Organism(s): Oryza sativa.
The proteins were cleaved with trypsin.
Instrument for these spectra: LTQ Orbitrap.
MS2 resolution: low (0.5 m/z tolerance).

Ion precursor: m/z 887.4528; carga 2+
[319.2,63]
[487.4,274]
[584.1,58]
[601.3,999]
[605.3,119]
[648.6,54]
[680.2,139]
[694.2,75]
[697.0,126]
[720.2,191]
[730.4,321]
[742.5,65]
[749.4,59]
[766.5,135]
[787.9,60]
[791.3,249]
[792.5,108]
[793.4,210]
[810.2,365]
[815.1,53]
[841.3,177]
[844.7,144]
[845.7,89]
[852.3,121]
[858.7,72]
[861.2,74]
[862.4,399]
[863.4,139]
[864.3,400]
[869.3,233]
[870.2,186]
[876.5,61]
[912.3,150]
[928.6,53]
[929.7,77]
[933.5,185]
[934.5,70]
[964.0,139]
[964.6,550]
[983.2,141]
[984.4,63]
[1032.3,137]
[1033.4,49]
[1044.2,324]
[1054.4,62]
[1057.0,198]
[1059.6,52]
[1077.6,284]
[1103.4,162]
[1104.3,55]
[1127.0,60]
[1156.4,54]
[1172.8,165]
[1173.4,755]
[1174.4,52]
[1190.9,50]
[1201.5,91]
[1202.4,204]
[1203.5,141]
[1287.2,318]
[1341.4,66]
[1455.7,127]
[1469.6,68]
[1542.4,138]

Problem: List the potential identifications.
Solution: DVANALLLAYENPASGR
Match confidence: secure, 99%

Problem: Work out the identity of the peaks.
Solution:
y3 319.2
y5 487.4
y6 601.3
y7 730.4
y9 964.6
y10 1077.6
b8 810.2
b11 1173.4
b14 1455.7
y8-NH3 876.5
y10-H2O 1059.6
b7-NH3 680.2
b8-NH3 793.4
b11-NH3 1156.4
b11 13C 1174.4